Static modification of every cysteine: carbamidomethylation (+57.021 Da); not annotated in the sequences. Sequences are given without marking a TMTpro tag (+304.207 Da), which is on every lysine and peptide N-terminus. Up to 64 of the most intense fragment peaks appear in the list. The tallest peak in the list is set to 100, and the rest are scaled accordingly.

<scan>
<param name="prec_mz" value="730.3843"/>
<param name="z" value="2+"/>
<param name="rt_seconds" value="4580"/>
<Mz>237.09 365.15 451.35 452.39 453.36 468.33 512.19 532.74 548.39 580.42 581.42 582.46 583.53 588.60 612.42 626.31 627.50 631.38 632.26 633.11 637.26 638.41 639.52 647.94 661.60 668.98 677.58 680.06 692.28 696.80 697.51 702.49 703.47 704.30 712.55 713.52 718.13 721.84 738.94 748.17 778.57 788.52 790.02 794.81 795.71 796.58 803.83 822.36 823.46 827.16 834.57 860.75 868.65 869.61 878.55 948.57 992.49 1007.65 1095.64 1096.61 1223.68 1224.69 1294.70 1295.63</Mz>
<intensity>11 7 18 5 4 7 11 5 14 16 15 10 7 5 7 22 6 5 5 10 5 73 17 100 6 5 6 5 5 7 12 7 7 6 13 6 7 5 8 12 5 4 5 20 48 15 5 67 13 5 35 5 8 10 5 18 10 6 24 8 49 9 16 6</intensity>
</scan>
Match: YGLPVNFQAM[+15.9949]
Est. probability: 99%
Elemental formula: C61[13C]7H103N13[15N]2O18S | Calculated mass: 1458.7502 Da | Error: +2.6 ppm | Bond coverage: 7 of 9 | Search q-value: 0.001 | From protein: V-type proton ATPase subunit C 1 (ATP6V1C1, P21283) | Peptide ends: one end was not made by the enzyme | Order not fixed by the main ion series: G2-L3, P4-V5
Fragment ions:
237.09: y2
365.15: y3
468.33: b1
512.19: y4
626.31: y5
627.50: y5+i
638.41: b3
639.52: b3+i
822.36: y7
823.46: y7+i
834.57: b5
948.57: b6
992.49: y9
1095.64: b7
1096.61: b7+i
1223.68: b8
1224.69: b8+i
1294.70: b9
1295.63: b9+i

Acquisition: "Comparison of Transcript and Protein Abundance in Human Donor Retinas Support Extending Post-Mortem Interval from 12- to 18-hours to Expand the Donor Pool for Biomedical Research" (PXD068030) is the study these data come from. Derived from Homo sapiens. The sample: material: retina (macular punch inferior to fovea); mixed in multiplex: post-mortem interval 12 h and 18 h, 7 donors; fraction: high pH fraction 29% acetonitrile. The sample was digested using trypsin. For these measurements the instrument was Orbitrap Eclipse and fragmentation was done by CID. Fragments were measured at unit resolution, so match them within 0.5 m/z.